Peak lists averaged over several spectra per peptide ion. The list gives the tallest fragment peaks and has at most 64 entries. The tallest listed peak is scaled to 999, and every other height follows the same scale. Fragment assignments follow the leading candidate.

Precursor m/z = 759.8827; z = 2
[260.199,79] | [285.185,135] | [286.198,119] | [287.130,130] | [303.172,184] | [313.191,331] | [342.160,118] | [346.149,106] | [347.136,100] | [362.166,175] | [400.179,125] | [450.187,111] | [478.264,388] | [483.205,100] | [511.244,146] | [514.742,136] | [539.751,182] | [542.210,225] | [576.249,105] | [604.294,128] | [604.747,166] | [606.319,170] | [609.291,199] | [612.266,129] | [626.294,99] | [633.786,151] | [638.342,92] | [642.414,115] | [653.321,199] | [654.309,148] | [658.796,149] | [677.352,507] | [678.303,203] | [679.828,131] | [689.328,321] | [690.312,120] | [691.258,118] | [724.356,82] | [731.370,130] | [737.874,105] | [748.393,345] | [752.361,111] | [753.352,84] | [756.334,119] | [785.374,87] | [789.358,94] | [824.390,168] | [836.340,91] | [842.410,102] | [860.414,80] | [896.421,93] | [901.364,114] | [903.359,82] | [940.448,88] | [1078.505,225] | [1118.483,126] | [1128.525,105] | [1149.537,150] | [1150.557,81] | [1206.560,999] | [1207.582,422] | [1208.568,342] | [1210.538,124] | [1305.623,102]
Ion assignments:
260.199 → y2
285.185 → a4
287.130 → internal SQA
313.191 → b4
347.136 → internal QSM
478.264 → y4
539.751 → y10^2
606.319 → y5
653.321 → y13^2
677.352 → y6
679.828 → y14-18^2
724.356 → y15^2
731.370 → y7-17
748.393 → y7
753.352 → b9-18
824.390 → b10-18
842.410 → b10
896.421 → b11-17
1078.505 → y10
1128.525 → b13
1149.537 → y11
1150.557 → y11+i
1206.560 → y12
1207.582 → y12+i
1208.568 → y12+2i
1305.623 → y13
Peptide candidates:
#1 AAAVGAN(deam)SQAAQSMLK, 0.70
#2 AAAVGANSQ(deam)AAQSMLK, 0.25
The site of the modification is ambiguous.

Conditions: Species: Zea mays. Fragmentation technique: CID.